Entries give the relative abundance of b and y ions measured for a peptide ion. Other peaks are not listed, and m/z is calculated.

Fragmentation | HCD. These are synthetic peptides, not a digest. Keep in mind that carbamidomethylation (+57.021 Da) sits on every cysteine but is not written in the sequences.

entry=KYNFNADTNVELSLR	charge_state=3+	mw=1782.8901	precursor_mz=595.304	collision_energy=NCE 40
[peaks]
136.074, 14 [Imm-Y]
175.119, 65 [y_1]
288.203, 14 [y_2]
292.166, 5 [b_2]
375.235, 39 [y_3]
406.208, 9 [b_3]
488.319, 87 [y_4]
553.277, 11 [b_4]
617.362, 100 [y_5]
667.320, 8 [b_5]
716.430, 34 [y_6]
738.357, 10 [b_6]
830.473, 14 [y_7]
853.384, 16 [b_7]
931.521, 4 [y_8]
954.432, 5 [b_8]
1068.474, 9 [b_9]

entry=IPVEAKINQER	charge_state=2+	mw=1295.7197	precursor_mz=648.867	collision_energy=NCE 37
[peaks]
175.119, 24 [y_1]
211.144, 33 [b_2]
304.162, 5 [y_2]
310.213, 6 [b_3]
394.225, 9 [y_6++]
429.743, 12 [y_7++]
432.220, 8 [y_3]
439.255, 10 [b_4]
494.265, 16 [y_8++]
510.292, 3 [b_5]
543.799, 22 [y_9++]
546.263, 41 [y_4]
592.325, 89 [y_10++]
638.387, 7 [b_6]
659.347, 68 [y_5]
787.442, 48 [y_6]
858.479, 75 [y_7]
987.522, 100 [y_8]
1086.590, 56 [y_9]
1183.643, 19 [y_10]

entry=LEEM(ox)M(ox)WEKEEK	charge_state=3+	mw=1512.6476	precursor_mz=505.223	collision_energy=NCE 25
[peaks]
147.113, 5 [y_1]
243.134, 32 [b_2]
276.155, 9 [y_2]
372.177, 1 [b_3]
405.198, 1 [y_3]
498.229, 3 [y_7++]
533.293, 3 [y_4]
571.746, 9 [y_8++]
619.757, 4 [b_9++]
636.268, 100 [y_9++]
662.336, 3 [y_5]
700.789, 76 [y_10++]
848.415, 3 [y_6]

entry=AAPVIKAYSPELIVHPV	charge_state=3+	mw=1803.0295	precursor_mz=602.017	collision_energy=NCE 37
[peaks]
143.081, 17 [b_2]
215.139, 100 [y_2]
240.134, 6 [b_3]
339.203, 5 [b_4]
352.198, 38 [y_3]
451.266, 14 [y_4]
452.269, 20 [y_8++]
564.350, 18 [y_5]
651.419, 3 [b_7]
676.882, 2 [y_12++]
677.434, 16 [y_6]
806.477, 7 [y_7]
901.514, 2 [b_9]
903.530, 8 [y_8]
990.562, 3 [y_9]
1153.625, 3 [y_10]
1224.662, 4 [y_11]
1352.757, 1 [y_12]

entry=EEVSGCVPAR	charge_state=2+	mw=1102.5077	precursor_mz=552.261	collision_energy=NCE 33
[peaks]
175.119, 10 [y_1]
246.156, 2 [y_2]
259.092, 42 [b_2]
301.658, 3 [y_5++]
330.168, 2 [y_6++]
343.209, 54 [y_3]
358.161, 4 [b_3]
373.684, 3 [y_7++]
423.219, 3 [y_8++]
442.277, 18 [y_4]
602.308, 14 [y_5]
659.329, 49 [y_6]
746.361, 100 [y_7]
845.430, 37 [y_8]
974.472, 2 [y_9]

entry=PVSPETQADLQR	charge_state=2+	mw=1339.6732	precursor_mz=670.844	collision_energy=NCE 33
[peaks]
175.119, 18 [y_1]
197.128, 67 [b_2]
284.160, 62 [b_3]
303.178, 6 [y_2]
416.262, 21 [y_3]
510.256, 2 [b_5]
529.267, 39 [y_9++]
531.289, 11 [y_4]
572.783, 25 [y_10++]
602.326, 18 [y_5]
730.384, 18 [y_6]
739.362, 2 [b_7]
831.432, 39 [y_7]
925.426, 2 [b_9]
960.474, 16 [y_8]
1057.527, 100 [y_9]
1144.559, 100 [y_10]
1243.628, 11 [y_11]

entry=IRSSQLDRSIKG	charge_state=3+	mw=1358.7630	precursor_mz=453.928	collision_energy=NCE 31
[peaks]
204.134, 23 [y_2]
270.192, 3 [b_2]
280.679, 7 [y_5++]
286.661, 8 [b_5++]
357.224, 4 [b_3]
444.257, 12 [b_4]
478.767, 20 [b_8++]
522.283, 73 [b_9++]
545.796, 5 [y_10++]
572.315, 24 [b_5]
578.825, 100 [b_10++]
642.873, 9 [b_11++]
675.378, 9 [y_6]
788.462, 7 [y_7]
800.426, 10 [b_7]

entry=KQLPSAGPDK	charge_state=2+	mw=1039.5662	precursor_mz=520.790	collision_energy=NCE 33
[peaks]
147.113, 20 [y_1]
257.161, 7 [b_2]
262.140, 4 [y_2]
359.193, 16 [y_3]
370.245, 22 [b_3]
416.214, 17 [y_4]
487.251, 11 [y_5]
574.283, 11 [y_6]
625.367, 3 [b_6]
671.336, 100 [y_7]
682.388, 5 [b_7]
784.420, 48 [y_8]
894.468, 16 [b_9]
912.479, 19 [y_9]

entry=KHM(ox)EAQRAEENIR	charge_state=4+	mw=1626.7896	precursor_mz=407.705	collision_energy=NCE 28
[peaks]
175.119, 38 [y_1]
207.102, 9 [b_3++]
266.161, 14 [b_2]
288.203, 45 [y_2]
402.246, 46 [y_3]
444.238, 25 [y_7++]
500.572, 12 [y_12+++]
508.268, 100 [y_8++]
531.289, 20 [y_4]
543.786, 66 [y_9++]
608.307, 25 [y_10++]
613.783, 14 [b_10++]

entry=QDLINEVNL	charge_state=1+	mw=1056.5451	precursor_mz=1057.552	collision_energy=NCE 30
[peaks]
244.093, 75 [b_2]
246.145, 7 [y_2]
345.213, 4 [y_3]
357.177, 100 [b_3]
470.261, 23 [b_4]
584.304, 10 [b_5]
713.346, 16 [b_6]
812.415, 10 [b_7]

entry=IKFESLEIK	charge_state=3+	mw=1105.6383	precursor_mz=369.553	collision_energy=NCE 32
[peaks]
147.113, 100 [y_1]
242.186, 22 [b_2]
251.665, 3 [y_4++]
260.197, 89 [y_2]
295.181, 1 [y_5++]
303.168, 2 [b_5++]
389.239, 31 [y_3]
497.284, 8 [y_8++]
502.324, 16 [y_4]
518.297, 2 [b_4]
589.356, 18 [y_5]
605.329, 8 [b_5]
718.413, 13 [b_6]
847.456, 4 [b_7]
865.467, 15 [y_7]

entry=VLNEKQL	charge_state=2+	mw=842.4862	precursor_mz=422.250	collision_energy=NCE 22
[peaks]
132.102, 11 [y_1]
213.160, 52 [b_2]
260.160, 4 [y_2]
316.174, 3 [y_5++]
327.203, 4 [b_3]
356.703, 3 [b_6++]
372.716, 5 [y_6++]
388.255, 6 [y_3]
456.245, 3 [b_4]
517.298, 9 [y_4]
584.340, 3 [b_5]
631.341, 100 [y_5]
712.399, 13 [b_6]
744.425, 20 [y_6]

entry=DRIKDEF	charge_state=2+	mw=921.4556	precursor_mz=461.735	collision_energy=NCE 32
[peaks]
166.086, 79 [y_1]
257.161, 7 [b_4++]
272.135, 43 [b_2]
314.674, 53 [b_5++]
379.196, 56 [b_6++]
385.219, 41 [b_3]
404.222, 36 [y_6++]
513.314, 65 [b_4]
538.251, 5 [y_4]
628.341, 100 [b_5]
651.335, 6 [y_5]
757.384, 46 [b_6]

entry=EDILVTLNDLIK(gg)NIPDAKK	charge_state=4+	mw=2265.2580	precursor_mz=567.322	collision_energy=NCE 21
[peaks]
245.077, 6 [b_2]
279.666, 8 [y_5++]
358.161, 7 [b_3]
471.245, 6 [b_4]
494.947, 10 [y_12+++]
514.298, 6 [y_8++]
532.642, 13 [y_13+++]
558.325, 35 [y_5]
566.325, 100 [y_14+++]
570.313, 11 [b_5]
570.840, 12 [y_9++]
599.347, 60 [y_15+++]
627.382, 9 [y_10++]
637.042, 26 [y_16+++]
671.361, 8 [b_6]
674.737, 6 [y_17+++]
684.896, 15 [y_11++]
741.414, 1 [b_12++]
741.917, 64 [y_12++]
784.445, 2 [b_7]
785.452, 3 [y_7]
798.459, 26 [y_13++]
848.983, 37 [y_14++]
898.517, 9 [y_15++]
1013.515, 3 [b_9]